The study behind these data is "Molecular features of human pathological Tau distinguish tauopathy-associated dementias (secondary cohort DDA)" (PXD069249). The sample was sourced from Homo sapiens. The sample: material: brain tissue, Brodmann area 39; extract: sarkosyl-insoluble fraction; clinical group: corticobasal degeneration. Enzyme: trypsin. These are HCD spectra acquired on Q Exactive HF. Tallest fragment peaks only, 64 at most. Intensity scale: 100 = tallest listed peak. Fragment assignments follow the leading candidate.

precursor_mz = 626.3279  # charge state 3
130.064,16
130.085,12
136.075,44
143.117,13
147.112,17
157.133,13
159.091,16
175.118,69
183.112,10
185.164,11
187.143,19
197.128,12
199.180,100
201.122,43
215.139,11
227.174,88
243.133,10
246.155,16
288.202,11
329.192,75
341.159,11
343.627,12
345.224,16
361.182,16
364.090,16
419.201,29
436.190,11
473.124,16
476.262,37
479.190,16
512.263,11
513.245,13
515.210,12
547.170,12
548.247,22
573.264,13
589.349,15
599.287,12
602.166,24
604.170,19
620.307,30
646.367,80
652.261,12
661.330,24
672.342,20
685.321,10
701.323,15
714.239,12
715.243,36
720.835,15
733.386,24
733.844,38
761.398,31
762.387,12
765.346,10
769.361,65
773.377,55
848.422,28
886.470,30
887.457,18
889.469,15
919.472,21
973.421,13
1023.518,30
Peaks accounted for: 159.091: imm(W), 175.118: y1, 199.180: a2, 227.174: b2, 329.192: y3, 341.159: int. PGW, 512.263: y9 2+, 513.245: y13 3+, 573.264: y5, 599.287: y10 2+, 652.261: int. PGWC(pam)H, 720.835: y12 2+, 765.346: int. PGWC(pam)HL, 769.361: y13 2+, 773.377: y7, 1023.518: y9
Rank 1: LLLPGWC(pam)HLTVEDGPR (0.99)
Formula: C85H133N23O23S | Monoisotopic mass: 1875.9665 Da | Precursor mass error: -2.5 ppm | Intensity explained: 38% | Bonds covered: 9 of 15 | From protein: Neurochondrin (NCDN, Q9UBB6) | Order not shown by the fragments: G5-W6, H8-L9, T10-V11, E12-D13, G14-P15